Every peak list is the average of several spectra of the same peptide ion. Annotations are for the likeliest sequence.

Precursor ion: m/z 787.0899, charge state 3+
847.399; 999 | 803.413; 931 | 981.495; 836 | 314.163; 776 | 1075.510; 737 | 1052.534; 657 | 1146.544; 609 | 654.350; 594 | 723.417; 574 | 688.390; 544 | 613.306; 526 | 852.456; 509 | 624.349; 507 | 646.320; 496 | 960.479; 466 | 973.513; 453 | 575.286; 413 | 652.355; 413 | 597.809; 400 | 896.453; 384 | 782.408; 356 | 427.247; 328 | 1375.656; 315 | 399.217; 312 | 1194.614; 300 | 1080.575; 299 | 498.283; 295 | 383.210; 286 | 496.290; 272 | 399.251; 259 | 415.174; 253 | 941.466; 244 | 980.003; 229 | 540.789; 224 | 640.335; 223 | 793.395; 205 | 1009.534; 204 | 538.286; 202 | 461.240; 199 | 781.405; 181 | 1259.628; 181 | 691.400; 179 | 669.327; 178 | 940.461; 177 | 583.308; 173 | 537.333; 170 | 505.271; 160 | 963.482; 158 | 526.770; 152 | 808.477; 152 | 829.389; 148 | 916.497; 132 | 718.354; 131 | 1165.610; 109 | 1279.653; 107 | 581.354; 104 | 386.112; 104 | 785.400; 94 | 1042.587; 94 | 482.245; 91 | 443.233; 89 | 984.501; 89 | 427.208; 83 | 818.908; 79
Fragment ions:
  383.210 y_3+ +AHR
  496.290 y_4+ +I
  624.349 y_5+ +Q
  723.417 y_6+ +V
  852.456 y_7+ +E
  981.495 y_8+ +E
  1052.534 y_9+ +A
  526.770 y_9++
  1165.610 y_10+ +L
  583.308 y_10++
  1279.653 y_11+ +N
  640.335 y_11++
  980.003 y_17++
  538.286 b_5+
  669.327 b_6+ +M
  782.408 b_7+ +L
  896.453 b_8+ +N
  1009.534 b_9+ +L
  505.271 b_9++
  1080.575 b_10+ +A
  540.789 b_10++
  1194.614 b_11+ +N
  597.809 b_11++
  654.350 b_12++ +L
  818.908 b_15++ +AEE
  963.482 y_8-H2O+
  482.245 y_8-H2O++
  781.405 precursor-NH3+++
  314.163 internal LAE
Matches: {"SSILHMLNLANLAEEVQIAHR": "99%"}
Mods: none | Molecular formula: C102H171N31O31S | Calculated mass: 2358.2478 Da | Taxon: Zea mays | Residues the ladder does not order: S1-L4, A19-R21

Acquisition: The biological source of the sample is Zea mays. Fragmentation was carried out by CID.